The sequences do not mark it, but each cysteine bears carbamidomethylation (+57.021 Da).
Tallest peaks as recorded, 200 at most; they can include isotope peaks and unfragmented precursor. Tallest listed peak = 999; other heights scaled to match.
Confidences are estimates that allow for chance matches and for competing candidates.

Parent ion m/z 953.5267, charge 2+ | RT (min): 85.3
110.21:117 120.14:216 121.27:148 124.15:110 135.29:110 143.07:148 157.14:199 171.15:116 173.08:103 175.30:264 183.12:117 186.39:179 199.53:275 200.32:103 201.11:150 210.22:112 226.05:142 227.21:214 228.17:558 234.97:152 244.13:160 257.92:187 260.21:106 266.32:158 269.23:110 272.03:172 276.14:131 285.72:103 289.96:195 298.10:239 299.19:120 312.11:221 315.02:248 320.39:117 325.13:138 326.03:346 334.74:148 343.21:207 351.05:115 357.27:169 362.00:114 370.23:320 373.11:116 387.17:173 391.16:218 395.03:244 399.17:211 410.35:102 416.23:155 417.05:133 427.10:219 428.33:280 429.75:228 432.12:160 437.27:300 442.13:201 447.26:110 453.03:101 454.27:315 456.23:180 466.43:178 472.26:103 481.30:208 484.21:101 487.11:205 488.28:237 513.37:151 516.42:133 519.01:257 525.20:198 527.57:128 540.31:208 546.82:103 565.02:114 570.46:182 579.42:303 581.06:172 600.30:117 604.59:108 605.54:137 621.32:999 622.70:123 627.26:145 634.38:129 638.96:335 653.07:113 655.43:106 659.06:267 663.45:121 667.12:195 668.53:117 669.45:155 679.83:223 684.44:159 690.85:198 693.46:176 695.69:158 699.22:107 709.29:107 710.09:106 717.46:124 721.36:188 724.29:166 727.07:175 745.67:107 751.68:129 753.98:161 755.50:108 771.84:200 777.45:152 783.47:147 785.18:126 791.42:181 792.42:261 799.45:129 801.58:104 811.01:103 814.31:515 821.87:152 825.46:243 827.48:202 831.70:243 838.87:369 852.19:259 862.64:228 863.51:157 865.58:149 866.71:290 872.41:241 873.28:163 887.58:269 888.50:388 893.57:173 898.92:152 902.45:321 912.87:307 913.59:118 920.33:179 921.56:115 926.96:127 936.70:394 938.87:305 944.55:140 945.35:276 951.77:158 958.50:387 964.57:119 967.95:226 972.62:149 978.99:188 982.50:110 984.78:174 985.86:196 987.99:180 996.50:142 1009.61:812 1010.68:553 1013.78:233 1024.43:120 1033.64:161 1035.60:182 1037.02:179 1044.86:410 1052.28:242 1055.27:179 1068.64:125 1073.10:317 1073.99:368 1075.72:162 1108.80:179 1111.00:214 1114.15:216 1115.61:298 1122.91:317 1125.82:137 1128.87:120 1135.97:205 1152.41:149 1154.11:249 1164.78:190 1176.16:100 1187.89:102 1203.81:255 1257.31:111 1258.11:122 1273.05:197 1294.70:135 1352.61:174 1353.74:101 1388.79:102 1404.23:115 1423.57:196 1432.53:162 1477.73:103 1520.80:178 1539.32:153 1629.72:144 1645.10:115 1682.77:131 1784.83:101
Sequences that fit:
  LIAEQGATIFAAVPSVYR [secure]
Formula: C88H140N22O25
Monoisotopic mass: 1905.0360 Da
Mass error: +1.5 ppm
Bond coverage: 8 of 17
Stretches of unproven order: A3-G6, A7-I9, A12-V13, P14-S15, V16-Y17
Ions assigned: 175.30 [y1] | 437.27 [y3] | 621.32 [y5] | 791.42 [y7] | 862.64 [y8] | 1009.61 [y9] | 1294.70 [y12] | 227.21 [b2] | 1115.61 [b11] | 157.14 [y1-H2O] | 655.43 [a7] | 944.55 [precursor-H2O^2+] | 120.14 [imm(F)] | 863.51 [y8 iso1] | 1010.68 [y9 iso1]

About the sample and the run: This one is from Methylorubrum extorquens PA1. Recorded for this sample: strain: PA1; material: bacterial cells. Peptides were produced with trypsin as the protease. Instrument used: Orbitrap Fusion. Fragmentation used: HCD. Expect fragment mass errors of up to 0.5 m/z.